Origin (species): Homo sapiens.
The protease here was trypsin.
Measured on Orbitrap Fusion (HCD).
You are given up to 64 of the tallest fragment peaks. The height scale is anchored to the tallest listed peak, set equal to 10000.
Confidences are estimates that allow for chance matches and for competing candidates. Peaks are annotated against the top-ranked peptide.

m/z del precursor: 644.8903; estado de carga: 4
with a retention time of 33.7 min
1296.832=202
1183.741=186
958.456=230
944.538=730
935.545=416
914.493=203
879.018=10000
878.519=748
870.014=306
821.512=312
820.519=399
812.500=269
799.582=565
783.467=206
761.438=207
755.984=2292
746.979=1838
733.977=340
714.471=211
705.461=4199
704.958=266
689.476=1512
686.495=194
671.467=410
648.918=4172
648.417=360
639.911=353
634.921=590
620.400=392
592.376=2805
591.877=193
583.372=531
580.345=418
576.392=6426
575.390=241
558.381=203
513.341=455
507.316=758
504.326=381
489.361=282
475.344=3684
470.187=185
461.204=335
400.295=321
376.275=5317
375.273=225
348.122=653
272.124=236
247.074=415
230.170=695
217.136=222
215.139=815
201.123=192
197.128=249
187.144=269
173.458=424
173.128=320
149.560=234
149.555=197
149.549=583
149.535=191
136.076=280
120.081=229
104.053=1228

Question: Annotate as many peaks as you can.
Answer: 104.05 = imm. M; 173.13 = internal-TV-CO; 187.14 = internal-TI-CO; 197.13 = internal-TI-H2O; 201.12 = internal-TV; 215.14 = internal-TI; 230.17 = cleaved tag; 247.07 = internal-MD; 348.12 = internal-TMD; 376.28 = y1; 400.30 = b3++; 461.20 = internal-LTMD; 475.34 = y2; 513.34 = b5++; 558.38 = y3-H2O; 576.39 = y3; 583.37 = b7-H2O++; 592.38 = b7++; 639.91 = b8-H2O++; 648.92 = b8++; 671.47 = y4-H2O; 686.50 = b2; 689.48 = y4; 705.46 = b9++; 746.98 = b10-H2O++; 755.98 = b10++; 799.58 = b3; 812.50 = b11-H2O++; 820.52 = y5; 821.51 = b11++; 870.01 = b12-H2O++; 879.02 = b12++; 935.55 = y6; 944.54 = b13++; 1183.74 = b7; 1296.83 = b8

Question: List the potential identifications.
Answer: [TMT6plex]-VK[TMT6plex]IPEGTILTMDMLTVK[TMT6plex] (prob. 0.99)

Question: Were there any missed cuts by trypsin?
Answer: Uncut after K2; total 1.

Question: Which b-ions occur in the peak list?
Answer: b2, b3, b5, b7, b8, b9, b10, b11, b12 and b13.

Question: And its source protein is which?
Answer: N-acetylneuraminate-9-phosphate synthase (NANS, Q9NR45), residues 299 to 315.